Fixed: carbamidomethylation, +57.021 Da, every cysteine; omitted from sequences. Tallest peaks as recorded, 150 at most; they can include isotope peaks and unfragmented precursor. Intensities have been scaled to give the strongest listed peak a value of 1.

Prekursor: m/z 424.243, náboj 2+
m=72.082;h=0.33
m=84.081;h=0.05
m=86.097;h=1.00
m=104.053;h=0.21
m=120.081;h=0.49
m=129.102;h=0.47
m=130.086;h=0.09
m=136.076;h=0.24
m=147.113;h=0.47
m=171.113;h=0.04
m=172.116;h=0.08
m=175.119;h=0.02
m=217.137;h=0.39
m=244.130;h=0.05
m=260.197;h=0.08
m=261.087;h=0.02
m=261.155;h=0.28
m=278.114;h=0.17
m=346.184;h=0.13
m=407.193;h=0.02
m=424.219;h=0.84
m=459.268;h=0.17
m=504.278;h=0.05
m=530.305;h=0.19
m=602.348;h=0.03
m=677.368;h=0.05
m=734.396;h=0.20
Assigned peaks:
mz,ion
175.12,y1 +R
346.18,y3 +GN
459.27,y4 +L
530.31,y5 +A
677.37,y6 +F
734.40,y7 +G
171.11,b2 +LG
86.10,immonium L/I
120.08,immonium F
Candidates:
#1 LGFALGNR 0.99
Modified residues: none | Share of listed intensity explained: 37% | Bonds covered: 6 of 7 | Source protein: Acetyltransferase, GNAT family (PP_5345, Q88C38) | Species: Pseudomonas putida

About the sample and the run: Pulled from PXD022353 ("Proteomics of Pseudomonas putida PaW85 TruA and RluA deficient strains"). Species of origin: Pseudomonas putida KT2440. The protein sample was treated with trypsin for digestion. MS/MS acquired on LTQ Orbitrap XL.